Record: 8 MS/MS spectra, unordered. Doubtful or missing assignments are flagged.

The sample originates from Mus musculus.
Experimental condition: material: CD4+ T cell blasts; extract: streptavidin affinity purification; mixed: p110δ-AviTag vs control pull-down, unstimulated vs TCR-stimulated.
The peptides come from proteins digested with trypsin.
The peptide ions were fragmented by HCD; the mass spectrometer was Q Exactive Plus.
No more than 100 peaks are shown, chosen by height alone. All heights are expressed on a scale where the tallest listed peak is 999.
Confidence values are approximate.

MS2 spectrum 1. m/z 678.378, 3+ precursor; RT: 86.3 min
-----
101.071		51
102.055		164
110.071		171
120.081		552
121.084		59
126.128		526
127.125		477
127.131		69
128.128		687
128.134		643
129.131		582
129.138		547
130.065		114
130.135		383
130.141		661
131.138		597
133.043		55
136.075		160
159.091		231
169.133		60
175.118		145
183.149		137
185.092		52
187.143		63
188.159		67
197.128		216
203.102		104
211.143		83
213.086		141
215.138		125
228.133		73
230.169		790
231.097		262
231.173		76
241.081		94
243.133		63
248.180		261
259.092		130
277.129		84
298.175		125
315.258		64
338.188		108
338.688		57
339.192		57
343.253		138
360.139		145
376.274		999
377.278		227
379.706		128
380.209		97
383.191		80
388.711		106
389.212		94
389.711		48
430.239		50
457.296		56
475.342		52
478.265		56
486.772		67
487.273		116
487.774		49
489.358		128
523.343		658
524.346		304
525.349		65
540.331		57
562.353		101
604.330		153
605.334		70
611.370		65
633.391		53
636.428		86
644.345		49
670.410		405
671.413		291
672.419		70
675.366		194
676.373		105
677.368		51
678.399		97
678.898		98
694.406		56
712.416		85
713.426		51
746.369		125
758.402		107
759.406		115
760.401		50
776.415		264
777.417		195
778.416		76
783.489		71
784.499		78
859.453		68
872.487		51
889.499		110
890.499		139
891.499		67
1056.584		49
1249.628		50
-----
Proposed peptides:
1. [TMT6plex]-LM[Oxidation]NATITEELFFK[TMT6plex] as its M+2 isotope - 0.99
Molecular formula: C88[13C]8H153N17[15N]2O26S; Bonds covered: 9 of 12; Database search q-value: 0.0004; Neutral mass: 2032.112 Da (M+2 peak)
Annotation: {"102.055": "imm E", "120.081": "imm F", "121.084": "imm F+i", "126.128": "tag reporter", "127.125": "tag reporter", "127.131": "tag reporter", "128.128": "tag reporter", "128.134": "tag reporter", "129.131": "tag reporter", "129.138": "tag reporter", "130.135": "tag reporter", "130.141": "tag reporter", "131.138": "tag reporter", "230.169": "cleaved tag", "231.173": "cleaved tag+i", "315.258": "a1", "343.253": "b1", "360.139": "TEE internal", "376.274": "y1", "377.278": "y1+i", "523.343": "y2", "524.346": "y2+i", "525.349": "y2+2i", "540.331": "b3-CH4SO", "604.330": "b3", "605.334": "b3+i", "611.370": "b4-CH4SO", "670.410": "y3", "671.413": "y3+i", "672.419": "y3+2i", "675.366": "b4", "676.373": "b4+i", "712.416": "b5-CH4SO", "713.426": "b5-CH4SO+i", "758.402": "b5-H2O", "759.406": "b5-H2O+i", "776.415": "b5", "777.417": "b5+i", "778.416": "b5+2i", "783.489": "y4", "784.499": "y4+i", "889.499": "b6", "890.499": "b6+i", "891.499": "b6+2i"}

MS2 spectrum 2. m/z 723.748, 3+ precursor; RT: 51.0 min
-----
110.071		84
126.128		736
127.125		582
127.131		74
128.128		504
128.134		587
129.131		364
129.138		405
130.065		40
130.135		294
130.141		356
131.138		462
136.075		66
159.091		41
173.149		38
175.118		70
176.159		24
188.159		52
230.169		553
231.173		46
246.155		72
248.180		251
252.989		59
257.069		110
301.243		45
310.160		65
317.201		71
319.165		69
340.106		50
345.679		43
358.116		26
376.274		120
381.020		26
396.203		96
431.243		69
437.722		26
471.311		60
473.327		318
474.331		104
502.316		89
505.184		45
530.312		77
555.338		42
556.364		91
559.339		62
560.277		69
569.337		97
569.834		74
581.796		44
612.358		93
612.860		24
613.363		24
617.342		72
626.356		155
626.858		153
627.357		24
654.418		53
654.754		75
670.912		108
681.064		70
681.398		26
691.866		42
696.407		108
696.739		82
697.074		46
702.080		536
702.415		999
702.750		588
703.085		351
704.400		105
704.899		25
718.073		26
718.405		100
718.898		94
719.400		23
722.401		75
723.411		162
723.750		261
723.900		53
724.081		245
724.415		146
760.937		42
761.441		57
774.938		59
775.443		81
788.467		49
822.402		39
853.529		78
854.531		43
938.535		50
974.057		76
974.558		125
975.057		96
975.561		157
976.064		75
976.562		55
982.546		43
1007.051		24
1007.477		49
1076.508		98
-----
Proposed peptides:
1. [TMT6plex]-SNVSYK[TMT6plex]NPSLM[Oxidation]PK[TMT6plex] as its M+1 isotope - 0.99
Molecular formula: C88[13C]12H165N20[15N]3O27S; Bonds covered: 10 of 12; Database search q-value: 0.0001; Neutral mass: 2168.222 Da (M+1 peak)
Annotation: {"126.128": "tag reporter", "127.125": "tag reporter", "127.131": "tag reporter", "128.128": "tag reporter", "128.134": "tag reporter", "129.131": "tag reporter", "129.138": "tag reporter", "130.135": "tag reporter", "130.141": "tag reporter", "131.138": "tag reporter", "136.075": "imm Y", "230.169": "cleaved tag", "231.173": "cleaved tag+i", "317.201": "b1", "376.274": "y1", "431.243": "b2", "473.327": "y2", "474.331": "y2+i", "502.316": "a3", "530.312": "b3", "556.364": "y3-CH4SO", "569.337": "b6^2", "569.834": "b6^2+i", "617.342": "b4", "626.356": "b7^2", "626.858": "b7^2+i", "627.357": "b7^2+2i", "702.080": "precursor-CH4SO^3", "702.415": "precursor-CH4SO^3+i", "702.750": "precursor-CH4SO^3+2i", "703.085": "precursor-CH4SO^3+3i", "718.405": "b9^2", "723.411": "precursor^3", "723.750": "precursor^3+i", "724.081": "precursor^3+2i", "724.415": "precursor^3+3i", "774.938": "b10^2", "775.443": "b10^2+i", "853.529": "y6-CH4SO", "854.531": "y6-CH4SO+i"}

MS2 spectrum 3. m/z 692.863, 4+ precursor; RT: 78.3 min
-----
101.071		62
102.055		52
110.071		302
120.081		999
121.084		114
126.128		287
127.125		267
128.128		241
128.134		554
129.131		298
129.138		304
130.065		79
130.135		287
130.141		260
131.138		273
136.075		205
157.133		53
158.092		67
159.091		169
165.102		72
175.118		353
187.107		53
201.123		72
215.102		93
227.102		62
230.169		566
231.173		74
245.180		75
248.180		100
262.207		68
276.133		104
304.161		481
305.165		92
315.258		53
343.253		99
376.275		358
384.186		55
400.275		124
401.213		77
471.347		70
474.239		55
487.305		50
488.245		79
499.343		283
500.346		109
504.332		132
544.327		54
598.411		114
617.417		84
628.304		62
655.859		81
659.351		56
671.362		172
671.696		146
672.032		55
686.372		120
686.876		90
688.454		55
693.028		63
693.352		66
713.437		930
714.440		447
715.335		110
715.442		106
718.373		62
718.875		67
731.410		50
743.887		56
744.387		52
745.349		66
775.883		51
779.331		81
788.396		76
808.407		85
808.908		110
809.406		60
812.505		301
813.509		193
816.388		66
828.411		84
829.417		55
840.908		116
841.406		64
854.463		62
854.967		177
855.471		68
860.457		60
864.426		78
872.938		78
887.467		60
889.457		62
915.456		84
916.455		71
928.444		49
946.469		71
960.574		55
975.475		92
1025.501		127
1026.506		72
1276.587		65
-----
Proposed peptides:
1. [TMT6plex]-LGVVDVFQEDK[TMT6plex]ADLSGM[Oxidation]SPER as its M+2 isotope - 0.95
Molecular formula: C114[13C]8H198N28[15N]2O40S; Bonds covered: 13 of 20; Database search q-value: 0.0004; Neutral mass: 2767.423 Da (M+2 peak)
Annotation: {"101.071": "imm Q", "102.055": "imm E", "120.081": "imm F", "121.084": "imm F+i", "126.128": "tag reporter", "127.125": "tag reporter", "128.128": "tag reporter", "128.134": "tag reporter", "129.131": "tag reporter", "129.138": "tag reporter", "130.135": "tag reporter", "130.141": "tag reporter", "131.138": "tag reporter", "158.092": "y1-NH3", "175.118": "y1", "187.107": "VD-CO internal", "201.123": "LS internal", "215.102": "VD internal", "227.102": "PE internal", "230.169": "cleaved tag", "231.173": "cleaved tag+i", "276.133": "FQ internal", "304.161": "y2", "305.165": "y2+i", "315.258": "a1", "343.253": "b1", "384.186": "y3-NH3", "400.275": "b2", "401.213": "y3", "471.347": "a3", "488.245": "y4", "499.343": "b3", "500.346": "b3+i", "544.327": "DK[TMT6plex]A internal", "598.411": "b4", "628.304": "y6-CH4SO", "659.351": "DK[TMT6plex]AD internal", "686.372": "y11-CH4SO^2", "686.876": "y11-CH4SO^2+i", "713.437": "b5", "714.440": "b5+i", "715.335": "y7-CH4SO", "715.442": "b5+2i", "718.373": "y11^2", "718.875": "y11^2+i", "743.887": "y12-CH4SO^2", "744.387": "y12-CH4SO^2+i", "775.883": "y12^2", "779.331": "y7", "812.505": "b6", "813.509": "b6+i"}

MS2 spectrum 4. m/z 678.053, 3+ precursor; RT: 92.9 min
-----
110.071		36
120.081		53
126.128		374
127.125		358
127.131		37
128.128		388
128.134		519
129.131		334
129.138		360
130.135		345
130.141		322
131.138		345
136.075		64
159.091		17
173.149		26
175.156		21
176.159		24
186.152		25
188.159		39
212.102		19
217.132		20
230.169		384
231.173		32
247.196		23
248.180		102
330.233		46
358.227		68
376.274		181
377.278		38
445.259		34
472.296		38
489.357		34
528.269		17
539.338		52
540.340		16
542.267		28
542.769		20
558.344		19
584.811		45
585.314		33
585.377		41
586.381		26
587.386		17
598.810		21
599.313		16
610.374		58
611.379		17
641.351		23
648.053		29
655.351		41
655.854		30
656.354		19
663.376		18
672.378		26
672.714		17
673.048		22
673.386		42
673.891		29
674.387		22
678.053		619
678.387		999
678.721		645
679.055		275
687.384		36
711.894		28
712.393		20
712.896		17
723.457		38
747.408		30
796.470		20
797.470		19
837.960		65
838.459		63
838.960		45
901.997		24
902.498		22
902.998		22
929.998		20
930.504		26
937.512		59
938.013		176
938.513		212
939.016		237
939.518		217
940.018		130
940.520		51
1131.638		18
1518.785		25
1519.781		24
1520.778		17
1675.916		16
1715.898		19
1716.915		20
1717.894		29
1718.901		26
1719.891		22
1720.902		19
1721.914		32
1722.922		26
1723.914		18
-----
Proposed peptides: not identified
Neutral mass: 2031.137 Da

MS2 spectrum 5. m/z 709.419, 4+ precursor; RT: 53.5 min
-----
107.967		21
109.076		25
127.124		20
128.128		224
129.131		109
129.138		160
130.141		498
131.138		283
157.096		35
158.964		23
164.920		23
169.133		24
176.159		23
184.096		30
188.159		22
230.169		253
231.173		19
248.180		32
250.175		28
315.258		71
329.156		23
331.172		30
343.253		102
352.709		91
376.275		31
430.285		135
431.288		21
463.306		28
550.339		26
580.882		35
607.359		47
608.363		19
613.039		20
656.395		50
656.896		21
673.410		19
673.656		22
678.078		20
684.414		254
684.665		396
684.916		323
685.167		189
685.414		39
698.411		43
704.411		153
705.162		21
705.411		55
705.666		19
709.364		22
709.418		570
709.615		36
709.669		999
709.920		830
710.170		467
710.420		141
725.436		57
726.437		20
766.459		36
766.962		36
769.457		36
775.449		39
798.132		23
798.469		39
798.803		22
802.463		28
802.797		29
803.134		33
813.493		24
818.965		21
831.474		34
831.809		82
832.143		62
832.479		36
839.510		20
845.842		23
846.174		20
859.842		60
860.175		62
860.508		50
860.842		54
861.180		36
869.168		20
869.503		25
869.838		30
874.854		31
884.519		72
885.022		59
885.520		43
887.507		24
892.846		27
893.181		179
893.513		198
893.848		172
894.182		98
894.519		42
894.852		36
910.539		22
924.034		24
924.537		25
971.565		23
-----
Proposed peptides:
1. [TMT6plex]-ISPPTPK[Succinyl]PRPPRPLPVAPGSSK[TMT6plex] - 0.80
2. other - 0.20
Neutral mass: 2833.647 Da
Annotation: {"127.124": "tag reporter", "128.128": "tag reporter", "129.131": "tag reporter", "129.138": "tag reporter", "130.141": "tag reporter", "131.138": "tag reporter", "230.169": "cleaved tag", "231.173": "cleaved tag+i", "315.258": "a1", "343.253": "b1", "352.709": "y5^2", "376.275": "y1", "430.285": "b2", "431.288": "b2+i", "463.306": "y2", "550.339": "y3", "607.359": "y4", "608.363": "y4+i", "704.411": "y5", "705.162": "precursor-NH3^4", "705.411": "precursor-NH3^4+i", "705.666": "precursor-NH3^4+2i", "709.418": "precursor^4", "709.669": "precursor^4+i", "709.920": "precursor^4+2i", "710.170": "precursor^4+3i", "725.436": "b5", "726.437": "b5+i", "766.459": "y13^2", "766.962": "y13^2+i", "775.449": "y6", "802.463": "y20^3", "802.797": "y20^3+i", "803.134": "y20^3+2i", "818.965": "b12-NH3^2", "831.474": "y21^3", "831.809": "y21^3+i", "832.143": "y21^3+2i", "832.479": "y21^3+3i", "884.519": "y15-NH3^2", "885.022": "y15-NH3^2+i", "885.520": "y15-NH3^2+2i", "924.034": "b14-NH3^2", "924.537": "b14-NH3^2+i", "971.565": "y8"}

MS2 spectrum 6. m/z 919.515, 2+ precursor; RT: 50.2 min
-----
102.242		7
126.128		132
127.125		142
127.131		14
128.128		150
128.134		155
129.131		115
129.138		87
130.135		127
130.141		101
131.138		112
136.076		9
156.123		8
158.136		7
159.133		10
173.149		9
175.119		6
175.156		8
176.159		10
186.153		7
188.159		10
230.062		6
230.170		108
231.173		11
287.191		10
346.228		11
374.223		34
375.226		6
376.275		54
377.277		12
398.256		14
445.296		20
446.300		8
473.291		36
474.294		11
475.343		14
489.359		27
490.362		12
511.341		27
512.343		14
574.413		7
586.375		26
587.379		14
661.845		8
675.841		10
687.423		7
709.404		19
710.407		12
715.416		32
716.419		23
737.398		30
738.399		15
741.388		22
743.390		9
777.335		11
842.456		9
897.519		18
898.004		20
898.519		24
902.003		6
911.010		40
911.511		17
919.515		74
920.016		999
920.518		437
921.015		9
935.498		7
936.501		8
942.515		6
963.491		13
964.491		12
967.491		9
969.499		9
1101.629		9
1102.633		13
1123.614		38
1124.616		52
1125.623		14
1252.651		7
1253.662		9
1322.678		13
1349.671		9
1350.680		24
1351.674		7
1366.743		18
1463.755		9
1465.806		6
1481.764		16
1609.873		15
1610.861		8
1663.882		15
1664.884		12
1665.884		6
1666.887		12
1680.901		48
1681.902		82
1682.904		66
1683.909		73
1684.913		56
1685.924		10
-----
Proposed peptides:
1. [TMT6plex]-GSVLEPEGTVEIK[TMT6plex] + a sodium ion in place of a proton (+21.982 Da) (site open) - 0.90
Neutral mass: 1837.015 Da
Annotation: {"126.128": "tag reporter", "127.125": "tag reporter", "127.131": "tag reporter", "128.128": "tag reporter", "128.134": "tag reporter", "129.131": "tag reporter", "129.138": "tag reporter", "130.135": "tag reporter", "130.141": "tag reporter", "131.138": "tag reporter", "230.170": "cleaved tag", "231.173": "cleaved tag+i", "287.191": "b1", "346.228": "a2", "374.223": "b2", "375.226": "b2+i", "376.275": "y1", "377.277": "y1+i", "445.296": "a3", "446.300": "a3+i", "473.291": "b3", "474.294": "b3+i", "489.359": "y2", "490.362": "y2+i", "586.375": "b4", "587.379": "b4+i", "687.423": "a5", "715.416": "b5", "716.419": "b5+i", "911.010": "precursor-NH3^2", "911.511": "precursor-NH3^2+i", "919.515": "precursor^2", "935.498": "a7", "963.491": "b7", "964.491": "b7+i", "1123.614": "y8", "1124.616": "y8+i", "1125.623": "y8+2i", "1252.651": "y9", "1253.662": "y9+i", "1349.671": "b11"}

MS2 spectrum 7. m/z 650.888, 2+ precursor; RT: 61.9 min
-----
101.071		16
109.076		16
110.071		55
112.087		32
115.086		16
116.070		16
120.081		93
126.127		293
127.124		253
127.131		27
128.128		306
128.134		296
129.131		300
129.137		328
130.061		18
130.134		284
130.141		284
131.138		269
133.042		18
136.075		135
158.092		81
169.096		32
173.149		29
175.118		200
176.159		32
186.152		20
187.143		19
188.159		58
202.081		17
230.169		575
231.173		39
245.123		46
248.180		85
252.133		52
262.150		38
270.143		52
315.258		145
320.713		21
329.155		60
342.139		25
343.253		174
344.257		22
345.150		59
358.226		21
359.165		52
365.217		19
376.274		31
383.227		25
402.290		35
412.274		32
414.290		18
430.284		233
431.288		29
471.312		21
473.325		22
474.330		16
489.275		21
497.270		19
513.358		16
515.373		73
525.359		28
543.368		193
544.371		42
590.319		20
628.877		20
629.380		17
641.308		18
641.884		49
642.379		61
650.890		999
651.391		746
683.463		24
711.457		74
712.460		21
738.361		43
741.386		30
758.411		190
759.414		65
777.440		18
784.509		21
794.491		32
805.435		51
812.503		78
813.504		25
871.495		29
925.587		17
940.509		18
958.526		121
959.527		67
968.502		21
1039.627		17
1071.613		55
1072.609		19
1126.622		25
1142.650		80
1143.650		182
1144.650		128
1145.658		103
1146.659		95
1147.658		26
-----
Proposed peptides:
1. [TMT6plex]-LSLPATLNSR - 0.75
2. other - 0.25
Neutral mass: 1299.761 Da
Annotation: {"112.087": "imm R-NH3", "126.127": "tag reporter", "127.124": "tag reporter", "127.131": "tag reporter", "128.128": "tag reporter", "128.134": "tag reporter", "129.131": "tag reporter", "129.137": "tag reporter", "130.134": "tag reporter", "130.141": "tag reporter", "131.138": "tag reporter", "158.092": "y1-NH3", "169.096": "PA internal", "175.118": "y1", "202.081": "NS internal", "230.169": "cleaved tag", "231.173": "cleaved tag+i", "245.123": "y2-NH3", "252.133": "PAT-H2O internal", "262.150": "y2", "270.143": "PAT internal", "315.258": "a1", "343.253": "b1", "344.257": "b1+i", "359.165": "y3-NH3", "383.227": "LPAT internal", "402.290": "a2", "412.274": "b2-H2O", "430.284": "b2", "431.288": "b2+i", "489.275": "y4", "497.270": "PATLN internal", "515.373": "a3", "525.359": "b3-H2O", "543.368": "b3", "544.371": "b3+i", "590.319": "y5", "641.884": "precursor-H2O^2", "642.379": "precursor-NH3^2", "650.890": "precursor^2", "651.391": "precursor^2+i", "683.463": "a5", "711.457": "b5", "712.460": "b5+i", "741.386": "y7-NH3", "758.411": "y7", "759.414": "y7+i", "784.509": "a6", "794.491": "b6-H2O", "812.503": "b6", "813.504": "b6+i", "871.495": "y8", "925.587": "b7", "940.509": "y9-H2O", "958.526": "y9", "959.527": "y9+i", "1039.627": "b8"}

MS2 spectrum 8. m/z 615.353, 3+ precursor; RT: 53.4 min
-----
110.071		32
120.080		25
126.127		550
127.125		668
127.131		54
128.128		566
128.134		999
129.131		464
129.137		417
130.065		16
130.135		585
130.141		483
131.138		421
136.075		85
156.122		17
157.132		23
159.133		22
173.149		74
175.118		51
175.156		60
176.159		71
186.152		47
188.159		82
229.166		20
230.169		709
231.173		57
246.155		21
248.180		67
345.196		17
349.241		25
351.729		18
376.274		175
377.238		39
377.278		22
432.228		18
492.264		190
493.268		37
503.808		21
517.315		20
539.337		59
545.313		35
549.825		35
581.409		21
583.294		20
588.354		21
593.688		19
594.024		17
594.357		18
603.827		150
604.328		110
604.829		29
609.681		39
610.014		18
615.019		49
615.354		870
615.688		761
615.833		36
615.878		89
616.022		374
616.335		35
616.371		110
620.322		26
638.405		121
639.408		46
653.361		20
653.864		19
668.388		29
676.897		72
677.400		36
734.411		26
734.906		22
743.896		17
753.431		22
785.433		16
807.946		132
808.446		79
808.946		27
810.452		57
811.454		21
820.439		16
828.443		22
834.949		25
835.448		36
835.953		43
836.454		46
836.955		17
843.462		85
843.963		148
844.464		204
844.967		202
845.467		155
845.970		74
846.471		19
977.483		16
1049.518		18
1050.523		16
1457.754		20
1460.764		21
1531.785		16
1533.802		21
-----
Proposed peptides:
1. [TMT6plex]-FDQK[TMT6plex]GD[Carbamidomethyl]VYK[TMT6plex] - 0.70
2. other - 0.30
Neutral mass: 1843.037 Da
Annotation: {"120.080": "imm F", "126.127": "tag reporter", "127.125": "tag reporter", "127.131": "tag reporter", "128.128": "tag reporter", "128.134": "tag reporter", "129.131": "tag reporter", "129.137": "tag reporter", "130.135": "tag reporter", "130.141": "tag reporter", "131.138": "tag reporter", "136.075": "imm Y", "230.169": "cleaved tag", "231.173": "cleaved tag+i", "349.241": "a1", "376.274": "y1", "377.238": "b1", "377.278": "y1+i", "492.264": "b2", "493.268": "b2+i", "539.337": "y2", "603.827": "b6^2", "604.328": "b6^2+i", "604.829": "b6^2+2i", "609.681": "precursor-NH3^3", "610.014": "precursor-NH3^3+i", "615.354": "precursor^3", "615.688": "precursor^3+i", "616.022": "precursor^3+2i", "620.322": "b3", "638.405": "y3", "639.408": "y3+i", "653.361": "b7^2", "653.864": "b7^2+i", "668.388": "y7-NH3^2", "676.897": "y7^2", "677.400": "y7^2+i", "734.411": "y8^2", "734.906": "y8^2+i", "810.452": "y4", "811.454": "y4+i"}